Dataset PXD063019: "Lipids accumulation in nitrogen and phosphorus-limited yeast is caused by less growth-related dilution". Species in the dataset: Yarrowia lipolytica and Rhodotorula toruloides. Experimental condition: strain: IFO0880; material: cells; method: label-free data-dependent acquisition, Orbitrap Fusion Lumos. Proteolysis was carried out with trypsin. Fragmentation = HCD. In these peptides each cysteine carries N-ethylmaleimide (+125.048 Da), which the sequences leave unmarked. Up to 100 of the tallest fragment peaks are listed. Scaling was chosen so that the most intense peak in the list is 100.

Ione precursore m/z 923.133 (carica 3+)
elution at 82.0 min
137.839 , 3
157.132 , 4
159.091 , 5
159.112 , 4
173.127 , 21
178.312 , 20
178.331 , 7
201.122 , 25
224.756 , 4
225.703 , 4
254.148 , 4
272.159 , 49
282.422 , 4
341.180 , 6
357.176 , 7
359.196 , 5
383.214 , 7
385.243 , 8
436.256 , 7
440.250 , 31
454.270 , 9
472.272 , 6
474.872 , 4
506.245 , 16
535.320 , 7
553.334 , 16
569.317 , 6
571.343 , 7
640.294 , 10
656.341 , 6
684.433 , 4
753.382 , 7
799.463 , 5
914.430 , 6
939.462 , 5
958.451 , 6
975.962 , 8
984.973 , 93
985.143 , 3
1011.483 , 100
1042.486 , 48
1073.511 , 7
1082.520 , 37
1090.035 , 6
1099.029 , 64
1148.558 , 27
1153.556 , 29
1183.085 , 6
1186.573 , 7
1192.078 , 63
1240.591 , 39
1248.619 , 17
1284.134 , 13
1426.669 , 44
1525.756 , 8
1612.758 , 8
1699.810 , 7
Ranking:
1. SLALSVLDPTASSVWSAAPEESSVHAR	very strong, 99%
Modifications: none; Measured neutral mass: 2766.377 Da
Peak assignments:
383.21 y3
569.32 y5
656.34 y6
914.43 y8
1011.48 y9
506.25 y9++
1082.52 y10
1153.56 y11
1240.59 y12
1426.67 y13
1612.76 y15
1699.81 y16
984.97 y19++
1042.49 y20++
1099.03 y21++
1148.56 y22++
1192.08 y23++
1248.62 y24++
1284.13 y25++
201.12 b2
272.16 b3
385.24 b4
472.27 b5
571.34 b6
684.43 b7
975.96 y19-H2O++
254.15 b3-H2O
454.27 b5-H2O
553.33 b6-H2O
173.13 a2
357.18 PTAS internal
159.09 Imm-W